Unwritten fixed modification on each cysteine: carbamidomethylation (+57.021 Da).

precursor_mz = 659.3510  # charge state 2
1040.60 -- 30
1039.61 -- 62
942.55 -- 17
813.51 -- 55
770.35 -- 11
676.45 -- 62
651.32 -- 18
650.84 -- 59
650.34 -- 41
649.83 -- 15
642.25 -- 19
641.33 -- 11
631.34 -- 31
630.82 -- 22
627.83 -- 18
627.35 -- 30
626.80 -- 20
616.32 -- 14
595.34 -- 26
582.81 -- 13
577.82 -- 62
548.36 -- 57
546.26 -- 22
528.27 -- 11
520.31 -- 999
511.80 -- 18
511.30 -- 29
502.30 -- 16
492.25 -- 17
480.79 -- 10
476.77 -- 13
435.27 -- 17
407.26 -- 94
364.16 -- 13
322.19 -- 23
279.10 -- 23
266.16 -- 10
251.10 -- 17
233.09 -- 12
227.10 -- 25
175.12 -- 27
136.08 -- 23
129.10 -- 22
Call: YDPEHKLIFR
ID confidence: 99%
Formula: C62H92N16O16
Calculated mass: 1316.6877 Da
Measured neutral mass: 1316.687 Da
Order taken from the database: none
Peak identities: 136.08: immonium Y, 175.12: y1, 227.10: internal PE, 251.10: a2, 266.16: internal HK, 279.10: b2, 322.19: y2, 407.26: y6²⁺, 435.27: y3, 492.25: internal PEHK, 511.30: y8-H2O²⁺, 511.80: y8-NH3²⁺, 520.31: y8²⁺, 548.36: y4, 577.82: y9²⁺, 642.25: b5, 650.34: precursor-H2O²⁺, 650.84: precursor-NH3²⁺, 676.45: y5, 770.35: b6, 813.51: y6, 942.55: y7, 1039.61: y8

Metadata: Fragmentation used: HCD. No biological sample was used; the peptides were synthesised.